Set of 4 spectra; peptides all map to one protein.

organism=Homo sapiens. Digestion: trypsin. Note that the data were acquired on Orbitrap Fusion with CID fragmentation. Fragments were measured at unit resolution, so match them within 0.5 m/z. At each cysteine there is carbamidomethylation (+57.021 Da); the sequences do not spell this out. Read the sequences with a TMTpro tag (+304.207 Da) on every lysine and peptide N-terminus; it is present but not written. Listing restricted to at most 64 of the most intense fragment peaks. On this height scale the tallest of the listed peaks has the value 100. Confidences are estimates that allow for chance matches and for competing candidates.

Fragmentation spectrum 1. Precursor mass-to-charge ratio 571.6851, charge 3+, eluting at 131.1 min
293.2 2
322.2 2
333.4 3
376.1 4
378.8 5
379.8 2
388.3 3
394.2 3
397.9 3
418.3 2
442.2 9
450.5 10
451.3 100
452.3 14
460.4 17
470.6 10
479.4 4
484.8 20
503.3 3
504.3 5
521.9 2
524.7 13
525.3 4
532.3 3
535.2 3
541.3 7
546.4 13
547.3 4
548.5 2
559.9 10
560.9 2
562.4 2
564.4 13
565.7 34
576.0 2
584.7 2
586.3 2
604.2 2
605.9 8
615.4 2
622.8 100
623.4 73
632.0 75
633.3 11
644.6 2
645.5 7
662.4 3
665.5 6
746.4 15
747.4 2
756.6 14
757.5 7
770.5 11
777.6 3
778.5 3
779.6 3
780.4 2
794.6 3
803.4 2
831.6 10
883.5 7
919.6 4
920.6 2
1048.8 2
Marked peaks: 333.4 y3++, 378.8 b4++, 397.9 y4++, 418.3 b1, 451.3 y1, 452.3 y1 isotope, 460.4 b5++, 470.6 y5-H2O++, 479.4 y5++, 524.7 b6++, 546.4 b2, 547.3 b2 isotope, 564.4 y2, 565.7 precursor-H2O+++, 622.8 b8-H2O++, 632.0 b8++, 665.5 y3, 756.6 b4, 757.5 b4 isotope, 794.6 y4, 919.6 b5, 920.6 b5 isotope
Proposed sequence: LQPLYETLK, 0.99

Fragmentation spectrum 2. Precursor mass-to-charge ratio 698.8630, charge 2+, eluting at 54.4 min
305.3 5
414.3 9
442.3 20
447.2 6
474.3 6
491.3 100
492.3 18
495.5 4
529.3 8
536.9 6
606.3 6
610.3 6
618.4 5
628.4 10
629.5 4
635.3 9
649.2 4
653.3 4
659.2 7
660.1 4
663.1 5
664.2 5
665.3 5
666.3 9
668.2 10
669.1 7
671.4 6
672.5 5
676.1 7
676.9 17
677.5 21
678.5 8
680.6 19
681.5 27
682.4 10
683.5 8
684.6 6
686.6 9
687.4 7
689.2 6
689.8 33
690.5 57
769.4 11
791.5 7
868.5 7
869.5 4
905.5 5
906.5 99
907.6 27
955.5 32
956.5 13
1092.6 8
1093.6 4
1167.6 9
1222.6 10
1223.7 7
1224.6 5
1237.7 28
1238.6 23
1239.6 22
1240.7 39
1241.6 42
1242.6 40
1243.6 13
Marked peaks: 414.3 a1, 442.3 b1, 474.3 y4-NH3, 491.3 y4, 492.3 y4 isotope, 529.3 b2, 606.3 y5, 610.3 b3-H2O, 628.4 b3, 629.5 b3 isotope, 689.8 precursor-H2O++, 769.4 y6, 791.5 b4, 868.5 y7, 869.5 y7 isotope, 906.5 b5, 907.6 b5 isotope, 955.5 y8, 956.5 y8 isotope, 1222.6 b8, 1223.7 b8 isotope
Proposed sequence: HSVYDTTNR, 0.99

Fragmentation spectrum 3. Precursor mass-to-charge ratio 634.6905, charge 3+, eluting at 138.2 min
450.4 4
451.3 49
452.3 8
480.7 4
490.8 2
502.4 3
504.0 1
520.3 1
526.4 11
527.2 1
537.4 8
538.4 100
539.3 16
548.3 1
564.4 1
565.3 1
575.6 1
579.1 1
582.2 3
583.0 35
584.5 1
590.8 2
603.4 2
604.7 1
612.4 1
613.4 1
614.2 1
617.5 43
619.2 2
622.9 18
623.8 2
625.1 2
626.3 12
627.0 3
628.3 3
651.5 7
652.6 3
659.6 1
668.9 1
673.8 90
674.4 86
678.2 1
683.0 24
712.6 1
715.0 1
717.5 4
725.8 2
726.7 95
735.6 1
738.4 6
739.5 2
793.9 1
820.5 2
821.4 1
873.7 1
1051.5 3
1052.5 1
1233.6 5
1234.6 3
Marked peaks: 451.3 y1, 452.3 y1 isotope, 526.4 b6++, 538.4 y2, 539.3 y2 isotope, 583.0 b7++, 617.5 b8-H2O++, 626.3 b8++, 651.5 y3, 652.6 y3 isotope, 673.8 b9-H2O++, 683.0 b9++, 717.5 b10-H2O++, 726.7 b10++, 738.4 y4, 739.5 y4 isotope, 820.5 b4, 821.4 b4 isotope, 1051.5 b6, 1052.5 b6 isotope, 1233.6 b8-H2O, 1234.6 b8-H2O isotope
Proposed sequence: WETVCALSISK, 0.99

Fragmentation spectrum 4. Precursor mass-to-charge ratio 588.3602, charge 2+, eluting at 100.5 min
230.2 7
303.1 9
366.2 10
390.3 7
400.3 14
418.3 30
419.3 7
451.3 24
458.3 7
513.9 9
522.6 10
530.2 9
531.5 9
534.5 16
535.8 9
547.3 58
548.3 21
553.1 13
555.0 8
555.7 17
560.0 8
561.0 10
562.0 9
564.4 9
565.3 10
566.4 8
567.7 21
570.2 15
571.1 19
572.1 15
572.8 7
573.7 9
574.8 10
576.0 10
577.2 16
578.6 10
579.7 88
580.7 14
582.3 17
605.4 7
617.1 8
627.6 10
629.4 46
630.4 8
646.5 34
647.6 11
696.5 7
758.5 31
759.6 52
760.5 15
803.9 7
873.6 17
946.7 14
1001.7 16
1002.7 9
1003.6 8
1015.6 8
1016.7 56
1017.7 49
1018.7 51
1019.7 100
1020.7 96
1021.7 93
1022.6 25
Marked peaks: 303.1 y2, 390.3 a1, 400.3 y3-NH3, 418.3 b1, 419.3 b1 isotope, 547.3 b2, 548.3 b2 isotope, 579.7 precursor-H2O++, 629.4 y5, 630.4 y5 isotope, 646.5 b3, 647.6 b3 isotope, 758.5 y6, 759.6 b4, 760.5 b4 isotope, 873.6 b5, 1001.7 b6, 1002.7 b6 isotope
Proposed sequence: LEVLNQR, 0.98

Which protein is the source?
Dystonin (DST, Q03001).